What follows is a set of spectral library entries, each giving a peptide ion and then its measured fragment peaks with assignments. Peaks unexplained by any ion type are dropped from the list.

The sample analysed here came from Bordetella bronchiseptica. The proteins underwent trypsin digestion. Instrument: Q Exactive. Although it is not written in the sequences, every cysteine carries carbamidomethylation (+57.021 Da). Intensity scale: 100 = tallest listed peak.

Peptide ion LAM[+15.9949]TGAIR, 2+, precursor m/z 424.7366
112.087 = 5 [immonium R-NH3]
129.066 = 10 [int(GA)]
157.134 = 77 [a2]
158.092 = 11 [y1-NH3]
175.119 = 50 [y1]
185.129 = 48 [b2]
219.080 = 8 [int(AM[+15.9949])]
230.114 = 6 [int(TGA)]
249.091 = 8 [int(M[+15.9949]T)]
250.154 = 5 [y5-H2O(2+)]
268.165 = 6 [b3-CH4SO]
271.176 = 9 [y2-NH3]
288.204 = 11 [y2]
323.672 = 9 [y6-H2O(2+)]
332.163 = 6 [b3]
359.240 = 8 [y3]
416.262 = 54 [y4]
499.299 = 13 [y5-H2O]
500.286 = 9 [y5-NH3]
517.310 = 100 [y5]
600.347 = 76 [y6-CH4SO]
646.334 = 7 [y6-H2O]
664.345 = 47 [y6]
671.383 = 48 [y7-CH4SO]
735.382 = 27 [y7]
Estimated probability: 0.99

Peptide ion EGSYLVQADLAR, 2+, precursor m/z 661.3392
101.071 = 10 [immonium Q]
102.055 = 9 [a1]
136.076 = 100 [immonium Y]
158.092 = 6 [y1-NH3]
159.077 = 5 [a2]
169.061 = 13 [b2-H2O]
175.119 = 37 [y1]
187.071 = 9 [b2]
223.107 = 12 [int(SY-CO)]
246.155 = 9 [y2]
249.160 = 8 [int(YL-CO)]
251.102 = 11 [int(SY)]
256.092 = 20 [b3-H2O]
274.102 = 14 [b3]
277.154 = 6 [int(YL)]
300.154 = 6 [int(ADL)]
359.239 = 29 [y3]
419.155 = 16 [b4-H2O]
474.264 = 11 [y4]
545.306 = 22 [y5]
655.350 = 7 [y6-H2O]
656.333 = 8 [y6-NH3]
673.361 = 52 [y6]
772.431 = 64 [y7]
885.515 = 32 [y8]
Estimated probability: 0.99